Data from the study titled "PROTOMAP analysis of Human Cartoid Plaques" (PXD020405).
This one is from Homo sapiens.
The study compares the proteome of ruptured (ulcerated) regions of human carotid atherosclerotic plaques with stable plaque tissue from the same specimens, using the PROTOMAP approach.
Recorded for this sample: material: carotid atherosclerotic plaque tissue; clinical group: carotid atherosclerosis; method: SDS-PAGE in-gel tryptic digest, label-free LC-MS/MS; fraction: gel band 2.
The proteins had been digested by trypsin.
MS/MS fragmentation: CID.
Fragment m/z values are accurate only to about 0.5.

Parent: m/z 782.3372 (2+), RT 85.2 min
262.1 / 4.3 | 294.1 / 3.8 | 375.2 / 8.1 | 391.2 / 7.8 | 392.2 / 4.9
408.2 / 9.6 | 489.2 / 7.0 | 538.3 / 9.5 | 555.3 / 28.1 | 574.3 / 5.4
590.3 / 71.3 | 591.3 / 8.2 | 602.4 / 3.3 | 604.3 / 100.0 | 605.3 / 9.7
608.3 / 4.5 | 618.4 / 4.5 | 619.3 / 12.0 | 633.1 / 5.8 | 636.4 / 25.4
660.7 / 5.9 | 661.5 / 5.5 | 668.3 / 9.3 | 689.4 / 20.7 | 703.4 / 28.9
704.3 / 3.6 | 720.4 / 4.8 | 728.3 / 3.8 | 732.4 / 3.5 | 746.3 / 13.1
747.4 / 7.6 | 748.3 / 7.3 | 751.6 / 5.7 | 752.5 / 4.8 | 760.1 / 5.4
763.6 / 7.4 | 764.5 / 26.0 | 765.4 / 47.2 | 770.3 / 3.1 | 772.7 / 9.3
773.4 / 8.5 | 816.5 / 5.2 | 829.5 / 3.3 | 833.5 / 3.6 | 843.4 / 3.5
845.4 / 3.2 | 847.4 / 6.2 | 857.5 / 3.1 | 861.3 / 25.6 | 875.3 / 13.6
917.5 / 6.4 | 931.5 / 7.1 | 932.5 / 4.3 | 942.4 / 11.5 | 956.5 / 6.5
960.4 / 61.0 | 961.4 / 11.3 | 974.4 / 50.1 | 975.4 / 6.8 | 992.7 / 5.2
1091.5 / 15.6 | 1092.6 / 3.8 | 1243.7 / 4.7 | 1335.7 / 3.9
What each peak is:
* 392.2 = y3
* 604.3 = y5
* 703.4 = y6
* 816.5 = y7
* 931.5 = y8
* 1091.5 = y9
* 1335.7 = y11
* 668.3 = y11^2
* 633.1 = b5
* 861.3 = b7
* 960.4 = b8
* 1243.7 = b11
* 375.2 = y3-NH3
* 489.2 = y4-H2O
* 843.4 = b7-H2O
* 942.4 = b8-H2O
* 605.3 = y5 isotope
* 704.3 = y6 isotope
* 961.4 = b8 isotope
* 1092.6 = y9 isotope
Match: DIDEC(cam)DIVPDAC(pam)K
Assignment confidence: favoured, 75%